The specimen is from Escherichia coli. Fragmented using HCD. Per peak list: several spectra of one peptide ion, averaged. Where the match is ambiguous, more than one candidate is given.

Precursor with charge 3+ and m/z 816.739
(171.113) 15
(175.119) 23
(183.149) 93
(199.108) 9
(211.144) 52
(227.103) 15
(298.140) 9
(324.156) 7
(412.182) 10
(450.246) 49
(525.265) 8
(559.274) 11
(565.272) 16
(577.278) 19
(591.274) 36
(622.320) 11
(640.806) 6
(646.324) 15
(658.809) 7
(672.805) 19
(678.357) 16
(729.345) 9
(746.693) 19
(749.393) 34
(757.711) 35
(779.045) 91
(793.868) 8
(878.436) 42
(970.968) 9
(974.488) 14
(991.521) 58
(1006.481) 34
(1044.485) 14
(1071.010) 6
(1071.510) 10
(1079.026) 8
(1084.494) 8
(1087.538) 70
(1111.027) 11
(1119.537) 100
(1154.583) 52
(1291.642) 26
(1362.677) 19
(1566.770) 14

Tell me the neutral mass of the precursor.
Mass (neutral) 2447.195 Da, computed as (m/z − 1.00728) × 3.

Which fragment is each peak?
175.12 y1, 450.25 y3, 565.27 y4, 678.36 y5, 749.39 y6, 878.44 y7, 991.52 y8, 1154.58 y9, 1291.64 y10, 646.32 y10 2+, 1362.68 y11, 1566.77 y13, 970.97 y16 2+, 1006.48 y17 2+, 1071.01 y18 2+, 1119.54 y19 2+, 746.69 y19 3+, 779.05 y20 3+, 211.14 b2, 622.32 b6, 729.35 b13 2+, 974.49 y8-NH3, 1087.54 y19-CH4SO 2+, 1111.03 y19-NH3 2+, 183.15 a2, 199.11 int PE-CO, 227.10 int PE, 298.14 int PEA, 324.16 int PPE, 412.18 int PEAN, 525.27 int PEANL, 1071.51 y18 2+ iso1

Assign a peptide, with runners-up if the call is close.
LPPEANLM(ox)GFAHYLEALDFQR, almost certain, 99%